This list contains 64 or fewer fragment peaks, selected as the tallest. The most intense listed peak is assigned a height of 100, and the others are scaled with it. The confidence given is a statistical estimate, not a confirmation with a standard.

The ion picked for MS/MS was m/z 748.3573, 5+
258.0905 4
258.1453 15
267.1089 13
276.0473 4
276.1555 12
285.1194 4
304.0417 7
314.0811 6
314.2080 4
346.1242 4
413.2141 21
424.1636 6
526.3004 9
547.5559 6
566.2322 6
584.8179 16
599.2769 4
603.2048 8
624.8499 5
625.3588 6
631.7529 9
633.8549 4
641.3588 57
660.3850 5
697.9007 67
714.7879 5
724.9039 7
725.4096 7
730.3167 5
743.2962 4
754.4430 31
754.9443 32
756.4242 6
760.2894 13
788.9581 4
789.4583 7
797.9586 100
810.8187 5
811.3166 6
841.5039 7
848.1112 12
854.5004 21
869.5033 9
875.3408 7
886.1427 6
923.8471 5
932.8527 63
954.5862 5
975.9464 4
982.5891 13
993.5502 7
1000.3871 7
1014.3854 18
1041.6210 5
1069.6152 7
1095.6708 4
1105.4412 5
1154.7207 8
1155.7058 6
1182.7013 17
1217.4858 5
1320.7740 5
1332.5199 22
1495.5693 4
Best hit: C(+57.02)C(+57.02)TKPESERM(+15.99)PC(+57.02)AEDYLSLILNRLC(+57.02)VLHEK [0.90]
Calculated monoisotopic mass: 3736.7504 Da
Precursor mass error: -0.1 ppm
Cleavages seen: 10 of 29
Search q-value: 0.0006
From protein: Albumin (ALB, B0JYQ0)
Protein positions: 460-489
What each peak is:
276.1555	y2+
413.2141	y3+
526.3004	y4+
584.8179	y9++
641.3588	y10++
697.9007	y11++
754.4430	y12++
797.9586	y13++
854.5004	y14++
993.5502	y16++
258.1453	y2-H2O+
788.9581	y13-H2O++
566.2322	b9-NH3++
258.0905	int PC(+57.02)
267.1089	int HE
314.2080	int LSL
346.1242	int ESE
599.2769	int PESER
754.9443	y12++ isotope
789.4583	y13-H2O++ isotope

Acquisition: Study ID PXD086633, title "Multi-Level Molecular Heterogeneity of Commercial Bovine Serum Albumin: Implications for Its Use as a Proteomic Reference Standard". The material is from Bos taurus. Proteins were subjected to digestion with trypsin. Instrument used: Q Exactive. Fragmentation used: HCD.